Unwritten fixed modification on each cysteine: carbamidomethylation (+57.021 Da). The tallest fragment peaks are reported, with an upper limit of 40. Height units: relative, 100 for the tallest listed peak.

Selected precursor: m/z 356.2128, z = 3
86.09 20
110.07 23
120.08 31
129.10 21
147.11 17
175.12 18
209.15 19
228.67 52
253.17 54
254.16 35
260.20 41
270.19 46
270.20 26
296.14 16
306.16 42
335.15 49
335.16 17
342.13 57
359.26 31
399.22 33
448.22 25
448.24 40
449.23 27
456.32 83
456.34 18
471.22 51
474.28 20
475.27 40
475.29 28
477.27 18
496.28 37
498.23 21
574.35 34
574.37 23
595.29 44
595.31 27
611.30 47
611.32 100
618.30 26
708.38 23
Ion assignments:
86.09,L/I immonium
129.10,y1-H2O
175.12,b3-H2O^2
228.67,y4^2
253.17,b2-NH3
254.16,RP internal
260.20,y2
270.19,b2
306.16,b5^2
359.26,y3
399.22,y7^2
456.32,y4
477.27,y8^2
496.28,b4
498.23,RPED internal
611.32,b5
708.38,b6
Top candidate: LRPEDPVLK
Match probability: 99%
PTMs: none; Calculated monoisotopic mass: 1065.6182 Da; Mass error: -1.6 ppm; Matched intensity: 49%; Backbone bonds with an ion: 6 of 8; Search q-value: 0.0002; Precursor neutral mass: 1065.617 Da; Order taken from the database: P3-E4, L8-K9

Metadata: The origin of the sample is Homo sapiens. The protease used was trypsin. The experiment used TripleTOF 5600 as its mass spectrometer.